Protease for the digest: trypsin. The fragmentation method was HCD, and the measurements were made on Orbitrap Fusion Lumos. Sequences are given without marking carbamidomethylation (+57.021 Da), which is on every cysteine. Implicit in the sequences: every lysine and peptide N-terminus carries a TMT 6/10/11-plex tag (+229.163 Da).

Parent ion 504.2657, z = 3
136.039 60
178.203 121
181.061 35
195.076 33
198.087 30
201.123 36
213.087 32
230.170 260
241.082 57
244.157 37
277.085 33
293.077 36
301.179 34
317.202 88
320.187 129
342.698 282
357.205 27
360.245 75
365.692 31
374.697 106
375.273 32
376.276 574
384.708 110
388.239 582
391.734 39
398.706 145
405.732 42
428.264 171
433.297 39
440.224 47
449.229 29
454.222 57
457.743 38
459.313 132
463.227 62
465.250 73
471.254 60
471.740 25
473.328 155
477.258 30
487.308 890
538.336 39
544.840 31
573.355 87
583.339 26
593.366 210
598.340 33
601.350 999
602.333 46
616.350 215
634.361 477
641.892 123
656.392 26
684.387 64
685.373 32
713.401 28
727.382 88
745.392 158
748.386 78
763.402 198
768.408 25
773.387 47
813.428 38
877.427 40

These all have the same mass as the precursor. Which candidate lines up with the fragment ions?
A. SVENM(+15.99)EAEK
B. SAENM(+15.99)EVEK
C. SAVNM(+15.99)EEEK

Selected: C, SAVNM(+15.99)EEEK. Matched b and y fragment ions: 2 for A, 3 for B and 9 for C.

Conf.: 0.99
Marked peaks:
- y1, 376.276
- y3, 634.361
- y4, 763.402
- b1, 317.202
- b2, 388.239
- b3, 487.308
- b4, 601.350
- b5, 748.386
- b6, 877.427
- y2-H2O++, 244.157
- y3-H2O, 616.350
- y4-H2O, 745.392
- b4-H2O, 583.339
- b5-CH4SO, 684.387
- b6-CH4SO, 813.428
- a2, 360.245
- a3, 459.313
- a4, 573.355
- internal M(+15.99)E, 277.085
- cleaved tag, 230.170